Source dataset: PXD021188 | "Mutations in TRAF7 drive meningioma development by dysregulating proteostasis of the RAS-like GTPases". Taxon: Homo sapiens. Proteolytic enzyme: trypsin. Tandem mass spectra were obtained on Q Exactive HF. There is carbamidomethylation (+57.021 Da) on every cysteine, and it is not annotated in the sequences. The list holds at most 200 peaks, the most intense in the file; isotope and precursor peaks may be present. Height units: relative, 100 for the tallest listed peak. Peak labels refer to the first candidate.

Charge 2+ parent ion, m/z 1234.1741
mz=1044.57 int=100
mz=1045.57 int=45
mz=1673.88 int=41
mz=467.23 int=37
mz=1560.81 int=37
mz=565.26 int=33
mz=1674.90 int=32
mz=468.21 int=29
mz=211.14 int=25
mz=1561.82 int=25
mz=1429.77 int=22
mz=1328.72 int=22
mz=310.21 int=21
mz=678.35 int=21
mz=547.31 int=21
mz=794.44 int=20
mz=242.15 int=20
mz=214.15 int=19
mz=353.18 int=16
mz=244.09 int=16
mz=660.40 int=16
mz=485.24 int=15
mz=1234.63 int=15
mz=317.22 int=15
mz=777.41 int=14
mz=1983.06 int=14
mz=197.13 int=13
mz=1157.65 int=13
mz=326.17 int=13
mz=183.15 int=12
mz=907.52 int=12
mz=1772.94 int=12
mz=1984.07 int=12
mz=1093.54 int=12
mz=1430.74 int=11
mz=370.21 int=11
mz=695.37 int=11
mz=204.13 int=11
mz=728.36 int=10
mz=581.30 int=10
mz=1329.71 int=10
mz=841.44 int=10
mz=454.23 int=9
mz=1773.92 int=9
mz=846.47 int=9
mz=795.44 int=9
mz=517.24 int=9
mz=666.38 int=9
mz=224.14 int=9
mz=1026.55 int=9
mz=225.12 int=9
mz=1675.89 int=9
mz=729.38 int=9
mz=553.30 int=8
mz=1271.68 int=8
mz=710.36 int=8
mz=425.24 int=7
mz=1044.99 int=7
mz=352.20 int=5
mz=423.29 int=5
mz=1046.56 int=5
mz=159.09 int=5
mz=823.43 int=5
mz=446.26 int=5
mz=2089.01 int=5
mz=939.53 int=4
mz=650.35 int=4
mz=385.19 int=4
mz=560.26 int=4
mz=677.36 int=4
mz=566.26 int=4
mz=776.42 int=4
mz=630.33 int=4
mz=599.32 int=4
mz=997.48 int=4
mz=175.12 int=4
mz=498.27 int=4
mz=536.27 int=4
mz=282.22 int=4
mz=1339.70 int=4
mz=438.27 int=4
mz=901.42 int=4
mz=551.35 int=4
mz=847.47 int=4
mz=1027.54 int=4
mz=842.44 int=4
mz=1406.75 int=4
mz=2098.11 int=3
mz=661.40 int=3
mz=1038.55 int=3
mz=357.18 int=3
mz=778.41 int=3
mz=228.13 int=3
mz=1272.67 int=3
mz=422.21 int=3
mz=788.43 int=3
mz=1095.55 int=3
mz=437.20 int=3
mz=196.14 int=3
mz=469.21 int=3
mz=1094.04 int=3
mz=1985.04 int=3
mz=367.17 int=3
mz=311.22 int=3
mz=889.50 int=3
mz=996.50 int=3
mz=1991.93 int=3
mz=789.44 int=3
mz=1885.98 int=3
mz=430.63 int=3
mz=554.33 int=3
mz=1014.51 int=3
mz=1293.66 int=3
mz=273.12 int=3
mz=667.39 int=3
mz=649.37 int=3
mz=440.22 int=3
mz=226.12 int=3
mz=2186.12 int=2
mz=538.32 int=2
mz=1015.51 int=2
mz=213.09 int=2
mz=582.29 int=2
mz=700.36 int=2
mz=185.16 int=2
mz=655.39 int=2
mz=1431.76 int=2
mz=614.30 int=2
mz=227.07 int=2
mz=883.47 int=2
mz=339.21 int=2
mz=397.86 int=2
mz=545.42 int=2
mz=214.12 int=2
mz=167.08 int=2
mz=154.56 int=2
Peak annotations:
| m/z | ion |
|---|---|
| 159.09 | imm(W) |
| 183.15 | internal-PL-CO |
| 204.13 | y2 |
| 211.14 | internal-PL |
| 213.09 | internal-DP |
| 214.15 | a2 |
| 224.14 | b2-H2O |
| 225.12 | b2-NH3 |
| 228.13 | internal-NI |
| 242.15 | b2 |
| 244.09 | internal-QD |
| 273.12 | internal-TGN |
| 310.21 | internal-PLV |
| 311.22 | internal-PLV 13C |
| 317.22 | y3 |
| 326.17 | internal-DPL |
| 352.20 | b3-H2O |
| 353.18 | b3-NH3 |
| 357.18 | internal-LQD |
| 367.17 | internal-PTW-H2O |
| 370.21 | b3 |
| 385.19 | internal-PTW |
| 423.29 | internal-PLVI |
| 446.26 | y4 |
| 454.23 | internal-LQDP |
| 467.23 | b4-H2O |
| 468.21 | b4-NH3 |
| 469.21 | b4-NH3 13C |
| 485.24 | b4 |
| 547.31 | y5 |
| 565.26 | b5-NH3 |
| 566.26 | b5-NH3 13C |
| 582.29 | b5 |
| 599.32 | internal-PTWLT |
| 655.39 | internal-PLVIMT |
| 660.40 | y6 |
| 661.40 | y6 13C |
| 677.36 | b6-H2O |
| 678.35 | b6-NH3 |
| 695.37 | b6 |
| 728.36 | internal-PTWLTE |
| 776.42 | b7-H2O |
| 777.41 | b7-NH3 |
| 778.41 | b7-NH3 13C |
| 794.44 | b7 |
| 795.44 | b7 13C |
| 846.47 | y7 |
| 847.47 | y7 13C |
| 889.50 | b8-H2O |
| 907.52 | b8 |
| 1026.55 | y9-H2O |
| 1027.54 | y9-NH3 |
| 1038.55 | b9 |
| 1044.57 | y9 |
| 1045.57 | y9 13C |
| 1157.65 | y10 |
| 1271.68 | y11 |
| 1272.67 | y11 13C |
| 1293.66 | b12-NH3 |
| 1328.72 | y12 |
| 1406.75 | b13-NH3 |
| 1429.77 | y13 |
| 1560.81 | y14 |
| 1561.82 | y14 13C |
| 1673.88 | y15 |
| 1772.94 | y16 |
| 1983.06 | y18 |
| 1984.07 | y18 13C |
| 2098.11 | y19 |
Sequence: QLQDPLVIMTGNIPTWLTELGK
Estimated probability: 0.99
Chemical formula: C112H183N27O33S; Calculated monoisotopic mass: 2466.3192 Da; Matched intensity: 73%; Bond coverage: 18 of 21; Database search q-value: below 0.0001; Order not shown by the fragments: Q1-L2, P14-T15, G21-K22